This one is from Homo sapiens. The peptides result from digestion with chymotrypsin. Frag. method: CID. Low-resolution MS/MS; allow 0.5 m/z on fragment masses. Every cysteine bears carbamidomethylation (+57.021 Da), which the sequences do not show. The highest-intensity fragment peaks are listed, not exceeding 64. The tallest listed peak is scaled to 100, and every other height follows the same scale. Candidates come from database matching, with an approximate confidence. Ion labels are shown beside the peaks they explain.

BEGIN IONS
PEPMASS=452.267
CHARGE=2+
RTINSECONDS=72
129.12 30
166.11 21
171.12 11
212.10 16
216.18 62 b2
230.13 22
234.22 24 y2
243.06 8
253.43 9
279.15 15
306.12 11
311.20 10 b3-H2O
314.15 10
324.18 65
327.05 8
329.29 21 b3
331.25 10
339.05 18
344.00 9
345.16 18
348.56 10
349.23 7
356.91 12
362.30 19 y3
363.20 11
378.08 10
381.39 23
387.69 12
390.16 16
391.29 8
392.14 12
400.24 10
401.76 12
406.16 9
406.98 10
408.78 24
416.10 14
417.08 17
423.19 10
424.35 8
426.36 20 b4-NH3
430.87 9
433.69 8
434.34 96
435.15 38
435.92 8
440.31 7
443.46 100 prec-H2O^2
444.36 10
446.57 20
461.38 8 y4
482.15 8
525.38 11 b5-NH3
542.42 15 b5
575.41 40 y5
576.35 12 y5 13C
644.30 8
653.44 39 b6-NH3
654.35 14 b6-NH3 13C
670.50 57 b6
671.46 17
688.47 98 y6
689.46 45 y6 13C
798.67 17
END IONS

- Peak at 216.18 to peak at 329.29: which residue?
  A residue mass of 113.08, that of leucine or isoleucine (L/I), matches the observed gap of 113.11.

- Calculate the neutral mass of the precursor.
  With 1.00728 as the proton mass, (m/z − 1.00728) × 2 = 902.519 Da.

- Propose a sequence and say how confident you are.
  {"SKLNVQKS": "confident"}

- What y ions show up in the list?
  y2, y3, y4, y5 and y6.

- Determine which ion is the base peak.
  m/z 443.46 is due to prec-H2O^2, that is, the whole peptide after loss of water.

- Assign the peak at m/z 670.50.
  The ion b6 gives the peak at m/z 670.50; it corresponds to the first 6 residues (SKLNVQ), charge 1+.